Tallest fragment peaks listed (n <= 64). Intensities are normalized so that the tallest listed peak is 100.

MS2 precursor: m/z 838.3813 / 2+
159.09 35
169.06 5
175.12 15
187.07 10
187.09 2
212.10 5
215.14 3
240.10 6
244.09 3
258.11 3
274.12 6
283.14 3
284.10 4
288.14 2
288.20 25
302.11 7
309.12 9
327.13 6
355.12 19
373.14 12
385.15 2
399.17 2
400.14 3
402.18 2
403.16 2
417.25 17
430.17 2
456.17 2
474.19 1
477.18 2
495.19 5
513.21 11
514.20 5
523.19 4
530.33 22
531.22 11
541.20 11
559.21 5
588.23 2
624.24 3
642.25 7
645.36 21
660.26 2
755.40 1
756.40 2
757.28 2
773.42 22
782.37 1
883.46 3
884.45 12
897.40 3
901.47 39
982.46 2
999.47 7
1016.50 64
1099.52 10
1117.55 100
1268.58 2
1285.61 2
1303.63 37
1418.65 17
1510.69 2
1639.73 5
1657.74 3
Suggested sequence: EGADWTDQQDLELR - 0.99
Modifications: none
Calculated monoisotopic mass: 1674.7485 Da
Intensity explained: 84%
Protein match: Probable methylcrotonoyl-CoA carboxylase beta chain, mitochondrial (mccc-2, P34385)
Position in protein: 538-551
Species: Caenorhabditis elegans
Precursor neutral mass: 1674.748 Da
Order not shown by the fragments: E1-G2
Fragment ions: 175.12 y1 +R; 288.20 y2 +L; 417.25 y3 +E; 530.33 y4 +L; 645.36 y5 +D; 773.42 y6 +Q; 901.47 y7 +Q; 1016.50 y8 +D; 1117.55 y9 +T; 1303.63 y10 +W; 1418.65 y11 +D; 187.07 b2 +EG; 258.11 b3 +A; 373.14 b4 +D; 559.21 b5 +W; 660.26 b6 +T; 755.40 y6-H2O; 883.46 y7-H2O; 884.45 y7-NH3; 999.47 y8-NH3; 1285.61 y10-H2O; 169.06 b2-H2O; 240.10 b3-H2O; 355.12 b4-H2O; 541.20 b5-H2O; 642.25 b6-H2O; 757.28 b7-H2O; 531.22 a5; 244.09 internal-DQ; 274.12 internal-DW-CO; 288.14 internal-WT; 302.11 internal-DW; 385.15 internal-DWT-H2O; 403.16 internal-DWT; 159.09 immonium W

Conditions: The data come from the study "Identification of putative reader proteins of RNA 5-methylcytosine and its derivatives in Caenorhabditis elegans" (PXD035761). The sample is from Caenorhabditis elegans. Enzyme: trypsin. The spectra were recorded on Q Exactive. Note that fragments of known charge are reported as if singly charged.